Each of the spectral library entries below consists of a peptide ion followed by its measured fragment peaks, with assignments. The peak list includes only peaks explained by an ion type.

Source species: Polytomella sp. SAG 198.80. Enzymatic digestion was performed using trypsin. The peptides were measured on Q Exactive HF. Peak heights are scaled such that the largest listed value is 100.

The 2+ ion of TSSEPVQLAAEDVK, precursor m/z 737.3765
129.102 2 y1-H2O
147.113 2 y1
161.092 2 a2
169.133 2 int. PV-CO
171.076 1 b2-H2O
189.087 3 b2
197.128 2 int. PV
217.082 2 int. SE
227.102 1 int. EP
246.181 3 y2
258.109 4 b3-H2O
325.186 8 int. PVQ
361.207 2 y3
385.206 1 int. LAAE
387.150 4 b4-H2O
428.233 1 y8-H2O^2
438.269 3 int. PVQL
472.241 1 y4-H2O
490.249 3 y4
509.304 3 int. PVQLA
535.297 4 y10^2
561.287 11 y5
580.346 2 int. PVQLAA
583.267 2 b6-H2O
632.324 19 y6
745.407 20 y7
824.416 18 b8-H2O
856.440 14 y8-NH3
873.467 24 y8
972.526 13 y9
1069.588 100 y10
1285.660 9 y12
Estimated confidence: confident